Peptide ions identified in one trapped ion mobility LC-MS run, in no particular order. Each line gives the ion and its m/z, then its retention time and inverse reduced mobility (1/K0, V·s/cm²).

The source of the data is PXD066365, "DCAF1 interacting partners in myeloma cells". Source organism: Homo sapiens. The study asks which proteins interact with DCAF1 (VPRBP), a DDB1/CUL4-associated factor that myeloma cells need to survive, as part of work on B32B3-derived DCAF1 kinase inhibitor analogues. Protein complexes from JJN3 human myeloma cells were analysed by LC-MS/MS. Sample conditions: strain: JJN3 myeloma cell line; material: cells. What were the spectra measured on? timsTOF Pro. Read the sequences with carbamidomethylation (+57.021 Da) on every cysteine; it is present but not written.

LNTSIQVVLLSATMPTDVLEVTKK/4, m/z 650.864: 107.9 min, 1/K0 0.915
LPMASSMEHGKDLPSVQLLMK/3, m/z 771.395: 86.6 min, 1/K0 0.972
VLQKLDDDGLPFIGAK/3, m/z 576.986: 85.9 min, 1/K0 0.833
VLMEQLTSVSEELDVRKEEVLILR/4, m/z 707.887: 103.1 min, 1/K0 0.935
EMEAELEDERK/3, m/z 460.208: 39.2 min, 1/K0 0.758
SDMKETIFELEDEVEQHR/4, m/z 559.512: 93.8 min, 1/K0 0.835
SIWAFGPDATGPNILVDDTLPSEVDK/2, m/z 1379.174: 109.2 min, 1/K0 1.356
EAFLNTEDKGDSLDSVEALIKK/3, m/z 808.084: 90.2 min, 1/K0 1.032
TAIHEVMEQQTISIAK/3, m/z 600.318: 65.1 min, 1/K0 0.856
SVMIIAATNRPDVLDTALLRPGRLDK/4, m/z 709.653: 91.0 min, 1/K0 0.914
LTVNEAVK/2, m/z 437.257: 39.3 min, 1/K0 0.781
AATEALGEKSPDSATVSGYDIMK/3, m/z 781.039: 70.9 min, 1/K0 0.914
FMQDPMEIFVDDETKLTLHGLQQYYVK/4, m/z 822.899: 111.5 min, 1/K0 1.040
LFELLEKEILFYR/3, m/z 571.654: 108.8 min, 1/K0 0.857
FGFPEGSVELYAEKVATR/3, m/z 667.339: 92.8 min, 1/K0 0.890
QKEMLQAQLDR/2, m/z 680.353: 42.9 min, 1/K0 0.957
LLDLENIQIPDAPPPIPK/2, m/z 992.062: 104.3 min, 1/K0 1.163
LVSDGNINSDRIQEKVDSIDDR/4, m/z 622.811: 65.8 min, 1/K0 0.887
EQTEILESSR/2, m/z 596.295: 41.3 min, 1/K0 0.882
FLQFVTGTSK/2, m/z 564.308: 69.7 min, 1/K0 0.860
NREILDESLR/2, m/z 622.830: 47.9 min, 1/K0 0.920
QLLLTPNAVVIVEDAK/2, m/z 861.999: 98.0 min, 1/K0 1.114
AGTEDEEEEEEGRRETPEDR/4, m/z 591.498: 34.3 min, 1/K0 0.793
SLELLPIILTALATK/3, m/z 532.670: 118.8 min, 1/K0 0.864
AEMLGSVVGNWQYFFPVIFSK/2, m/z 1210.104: 118.7 min, 1/K0 1.323
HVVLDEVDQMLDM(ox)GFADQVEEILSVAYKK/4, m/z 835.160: 117.3 min, 1/K0 1.011
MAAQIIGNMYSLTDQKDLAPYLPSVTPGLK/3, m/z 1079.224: 106.9 min, 1/K0 1.105
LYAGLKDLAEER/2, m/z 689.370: 63.6 min, 1/K0 1.004
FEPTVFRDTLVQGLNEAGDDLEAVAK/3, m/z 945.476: 109.9 min, 1/K0 1.019
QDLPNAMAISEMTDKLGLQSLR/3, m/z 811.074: 103.1 min, 1/K0 0.931
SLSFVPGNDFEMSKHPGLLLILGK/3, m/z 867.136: 102.4 min, 1/K0 0.976
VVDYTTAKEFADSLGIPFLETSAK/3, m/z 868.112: 109.2 min, 1/K0 0.985
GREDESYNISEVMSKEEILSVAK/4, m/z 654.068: 89.0 min, 1/K0 0.884
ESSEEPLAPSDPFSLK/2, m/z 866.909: 86.3 min, 1/K0 1.065
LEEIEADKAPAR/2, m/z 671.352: 39.6 min, 1/K0 0.948